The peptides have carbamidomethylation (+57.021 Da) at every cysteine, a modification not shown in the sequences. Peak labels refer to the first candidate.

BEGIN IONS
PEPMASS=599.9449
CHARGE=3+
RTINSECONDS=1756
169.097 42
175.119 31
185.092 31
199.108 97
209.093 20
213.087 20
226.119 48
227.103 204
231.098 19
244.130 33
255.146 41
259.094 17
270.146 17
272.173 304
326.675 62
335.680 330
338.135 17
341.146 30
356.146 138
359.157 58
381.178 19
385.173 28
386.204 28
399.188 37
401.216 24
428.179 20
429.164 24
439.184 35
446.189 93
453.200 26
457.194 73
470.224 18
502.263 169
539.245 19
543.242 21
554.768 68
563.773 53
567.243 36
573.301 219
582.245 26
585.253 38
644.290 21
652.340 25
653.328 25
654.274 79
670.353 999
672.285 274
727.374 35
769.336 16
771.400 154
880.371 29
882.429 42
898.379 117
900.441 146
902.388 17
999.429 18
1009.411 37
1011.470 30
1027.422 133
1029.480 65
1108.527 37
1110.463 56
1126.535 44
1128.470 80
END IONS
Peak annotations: y1 (175.119), y2 (272.173), y3 (401.216), y4 (502.263), y5 (573.301), y6 (670.353), y6^2 (335.680), y7 (771.400), y7^2 (386.204), y8 (900.441), y9 (1029.480), y10 (1126.535), y10^2 (563.773), b2 (244.130), b3 (359.157), b4 (446.189), b5 (543.242), b6 (672.285), b7 (769.336), b7^2 (385.173), b8 (898.379), b9 (1027.422), b10 (1128.470), y2-17 (255.146), y6-18 (652.340), y6-17 (653.328), y6-18^2 (326.675), y8-18 (882.429), y9-18 (1011.470), y10-18 (1108.527), y10-18^2 (554.768), b2-18 (226.119), b2-17 (227.103), b3-18 (341.146), b4-18 (428.179), b4-17 (429.164), b6-18 (654.274), b8-18 (880.371), b9-18 (1009.411), b10-18 (1110.463), a6 (644.290), a9 (999.429), int. PA (169.097), int. SP (185.092), int. TP (199.108), int. ET-18 (213.087), int. ET (231.098), int. EE (259.094), int. TPA (270.146), int. EPE-18 (338.135), int. EPE (356.146), int. ETPA (399.188), int. PEPE (453.200), int. PEET (457.194), int. PEPEE (582.245)
Possible identities: {"DKDSPEPEETPATEPR": "confident, 99%"}
Modified residues: none; Calculated monoisotopic mass: 1796.8065 Da; Error: +3.6 ppm; Protein match: Hepatic and glial cell adhesion molecule (HEPACAM, A0A6J2C430); Organism: Zalophus californianus; Residues the ladder does not order: D1-K2

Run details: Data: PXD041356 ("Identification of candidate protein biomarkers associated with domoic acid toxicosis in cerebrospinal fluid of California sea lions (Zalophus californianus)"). The sample was sourced from Zalophus californianus. Proteomics of cerebrospinal fluid from stranded California sea lions to find candidate biomarkers of domoic acid toxicosis. Animals were grouped as acute toxicosis (n=8), chronic toxicosis (n=19) or no toxicosis (n=13), with 40 post-mortem CSF samples analysed label-free. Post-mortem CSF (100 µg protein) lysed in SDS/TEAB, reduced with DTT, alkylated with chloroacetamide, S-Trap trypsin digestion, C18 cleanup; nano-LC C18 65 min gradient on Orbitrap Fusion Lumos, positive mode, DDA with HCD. Sample conditions: material: cerebrospinal fluid; setting: stranded animals in rehabilitation, collected post-mortem. Digestion enzyme: trypsin. Source instrument: Orbitrap Fusion Lumos.